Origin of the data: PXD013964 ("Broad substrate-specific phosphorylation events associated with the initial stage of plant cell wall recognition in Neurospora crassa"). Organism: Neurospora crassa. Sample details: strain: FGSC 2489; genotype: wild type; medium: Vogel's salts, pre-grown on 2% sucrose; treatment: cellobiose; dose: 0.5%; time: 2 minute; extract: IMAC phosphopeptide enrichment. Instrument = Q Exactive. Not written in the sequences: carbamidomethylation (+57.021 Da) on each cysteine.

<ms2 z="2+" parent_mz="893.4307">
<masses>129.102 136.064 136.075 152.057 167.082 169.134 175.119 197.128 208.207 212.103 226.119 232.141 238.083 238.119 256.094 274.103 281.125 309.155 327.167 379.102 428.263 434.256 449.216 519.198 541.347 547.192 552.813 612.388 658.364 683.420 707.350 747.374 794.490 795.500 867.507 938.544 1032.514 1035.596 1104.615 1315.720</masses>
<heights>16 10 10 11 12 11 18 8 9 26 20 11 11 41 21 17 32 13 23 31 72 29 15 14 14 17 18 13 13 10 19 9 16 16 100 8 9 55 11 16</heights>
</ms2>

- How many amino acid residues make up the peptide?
  18 residues long.

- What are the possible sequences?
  {"EGSVPNS[+79.9663]PAPSAALPVGR": "99%"}

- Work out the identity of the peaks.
  169.134  int(VP-CO)
175.119  y1
197.128  int(VP)
212.103  int(PN)
232.141  y2
256.094  b3-H2O
274.103  b3
327.167  int(APSA)
379.102  int(PNS[+79.9663])
428.263  y4
434.256  y9^2+
541.347  y5
547.192  int(PNS[+79.9663]PA)
552.813  y12-H3PO4^2+
612.388  y6
658.364  y14-H3PO4^2+
683.420  y7
707.350  y14^2+
867.507  y9
938.544  y10
1035.596  y11
1104.615  y12-H3PO4
1315.720  y14-H3PO4